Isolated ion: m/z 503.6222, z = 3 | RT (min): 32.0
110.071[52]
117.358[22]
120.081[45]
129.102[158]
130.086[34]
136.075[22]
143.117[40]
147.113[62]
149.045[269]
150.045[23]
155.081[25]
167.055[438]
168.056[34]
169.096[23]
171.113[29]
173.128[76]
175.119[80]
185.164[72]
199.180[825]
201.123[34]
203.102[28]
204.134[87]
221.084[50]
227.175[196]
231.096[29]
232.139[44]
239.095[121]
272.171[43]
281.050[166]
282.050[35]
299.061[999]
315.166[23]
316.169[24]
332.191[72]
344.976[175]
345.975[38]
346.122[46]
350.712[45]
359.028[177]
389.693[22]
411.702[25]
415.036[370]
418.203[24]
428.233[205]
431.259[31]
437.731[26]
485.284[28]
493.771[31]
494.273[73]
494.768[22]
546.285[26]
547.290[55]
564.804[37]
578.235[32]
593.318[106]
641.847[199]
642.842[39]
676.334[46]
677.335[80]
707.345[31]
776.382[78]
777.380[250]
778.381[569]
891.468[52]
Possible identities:
  LLPGLEADSKPGRR (90%)
Modified residues: none | Formula: C65H113N21O20 | Calculated mass: 1507.8471 Da | Matched intensity: 23% | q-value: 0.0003 | Organism: Homo sapiens | Neutral mass: 1507.845 Da | Order taken from the database: L5-D8, S9-R13
Peak assignments: 175.119 -> y1; 199.180 -> a2; 227.175 -> b2; 350.712 -> y6++; 428.233 -> y12+++; 564.804 -> y10++; 593.318 -> y11++; 641.847 -> y12++

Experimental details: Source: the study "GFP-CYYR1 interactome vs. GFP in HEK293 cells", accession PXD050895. This one is from Homo sapiens. Sample conditions: strain: HEK293; material: cell lysate; extract: GFP-Trap affinity pull-down. Proteolysis was carried out with trypsin. How were the spectra acquired? On Q Exactive HF-X, using HCD.